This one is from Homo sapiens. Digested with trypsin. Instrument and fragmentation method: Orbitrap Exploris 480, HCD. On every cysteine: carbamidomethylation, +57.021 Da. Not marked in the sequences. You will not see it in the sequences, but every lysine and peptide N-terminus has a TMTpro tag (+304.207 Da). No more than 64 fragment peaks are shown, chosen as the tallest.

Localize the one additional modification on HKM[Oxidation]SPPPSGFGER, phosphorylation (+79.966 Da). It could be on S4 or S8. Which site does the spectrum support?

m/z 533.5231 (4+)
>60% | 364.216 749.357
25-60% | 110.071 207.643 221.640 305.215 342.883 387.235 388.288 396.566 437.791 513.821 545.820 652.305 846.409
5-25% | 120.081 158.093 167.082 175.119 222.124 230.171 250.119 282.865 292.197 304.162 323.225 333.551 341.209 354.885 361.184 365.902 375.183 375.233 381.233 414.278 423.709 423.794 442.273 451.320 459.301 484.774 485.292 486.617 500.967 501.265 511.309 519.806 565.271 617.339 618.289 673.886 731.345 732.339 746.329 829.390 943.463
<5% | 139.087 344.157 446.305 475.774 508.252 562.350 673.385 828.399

The signal assigned to y6 at 652.305, y7 at 749.357 and y8 at 846.409 is compatible with S4 and not with S8. The residue carrying it is S4: HKM[Oxidation]S[Phospho]PPPSGFGER.

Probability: 99%
Peak identities:
y1: 175.119
y2: 304.162
y3: 361.184
y4: 508.252
y5: 565.271
y6: 652.305
y7: 749.357
y7++: 375.183
y8: 846.409
y8++: 423.709
y9: 943.463
b1: 442.273
b1++: 221.640
b2++: 437.791
b2+++: 292.197
b3++: 511.309
b3+++: 341.209
y1-NH3: 158.093
y3-NH3: 344.157
y7-H2O: 731.345
y8-H2O: 828.399
y8-NH3: 829.390
b4-H3PO4++: 545.820
a1: 414.278
H immonium: 110.071
F immonium: 120.081
intact tag: 305.215